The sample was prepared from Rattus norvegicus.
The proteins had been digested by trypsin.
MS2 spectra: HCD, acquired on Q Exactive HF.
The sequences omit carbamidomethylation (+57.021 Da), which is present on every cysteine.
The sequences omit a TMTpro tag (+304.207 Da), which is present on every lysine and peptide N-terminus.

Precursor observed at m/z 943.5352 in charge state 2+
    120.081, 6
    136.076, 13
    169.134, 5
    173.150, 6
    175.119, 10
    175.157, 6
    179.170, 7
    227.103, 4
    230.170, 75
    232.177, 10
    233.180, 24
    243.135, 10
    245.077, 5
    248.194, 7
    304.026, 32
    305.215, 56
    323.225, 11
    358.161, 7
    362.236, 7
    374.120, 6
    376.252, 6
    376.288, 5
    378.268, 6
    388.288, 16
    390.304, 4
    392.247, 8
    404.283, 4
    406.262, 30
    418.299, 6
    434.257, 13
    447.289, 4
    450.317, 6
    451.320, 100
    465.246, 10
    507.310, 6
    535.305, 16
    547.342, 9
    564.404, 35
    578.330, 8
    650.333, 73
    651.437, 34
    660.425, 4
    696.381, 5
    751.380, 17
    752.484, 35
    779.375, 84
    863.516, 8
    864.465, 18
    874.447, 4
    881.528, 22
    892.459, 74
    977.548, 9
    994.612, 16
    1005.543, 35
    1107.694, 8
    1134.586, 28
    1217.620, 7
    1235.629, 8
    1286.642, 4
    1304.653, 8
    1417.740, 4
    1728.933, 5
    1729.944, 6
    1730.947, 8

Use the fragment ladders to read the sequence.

The neutral mass is 1885.056 Da for the 2+ precursor at m/z 943.5352.

Series: y; read from: C-terminus; start: water plus a proton (19.018):
y1 451.320: +432.302 = K(+304.21)
y2 564.404: +113.084 = L/I
y3 651.437: +87.033 = S
y4 752.484: +101.047 = T
y5 881.528: +129.044 = E
y6 994.612: +113.084 = L/I
y7 1107.694: +113.082 = L/I
Between the last y ion and the whole peptide (MH+): 778.37 = an open gap

Start at 1.007 (a proton) and follow the b series from the N-terminus:
b1 406.262: +405.255 = T with the terminal +304.21
b2 535.305: +129.043 = E
b3 650.333: +115.028 = D
b4 779.375: +129.042 = E
b5 892.459: +113.084 = L/I
b6 1005.543: +113.084 = L/I
b7 1134.586: +129.043 = E
b8 1235.629: +101.043 = T
What is left from the last b ion to MH+ less water: 632.42 = an open gap

With a calculated mass of 1885.054 Da, TEDELLETSLK is the matched peptide. These steps cannot tell L from I.

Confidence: firm
Annotation: 451.320 y1 | 564.404 y2 | 651.437 y3 | 752.484 y4 | 881.528 y5 | 994.612 y6 | 1107.694 y7 | 406.262 b1 | 535.305 b2 | 650.333 b3 | 779.375 b4 | 892.459 b5 | 1005.543 b6 | 1134.586 b7 | 1235.629 b8 | 863.516 y5-H2O | 874.447 b5-H2O | 1217.620 b8-H2O | 1304.653 b9-H2O | 1417.740 b10-H2O | 378.268 a1 | 507.310 a2 | 751.380 a4 | 864.465 a5 | 977.548 a6 | 243.135 internal EL | 245.077 internal ED | 358.161 internal DEL | 374.120 internal EDE | 305.215 tag ion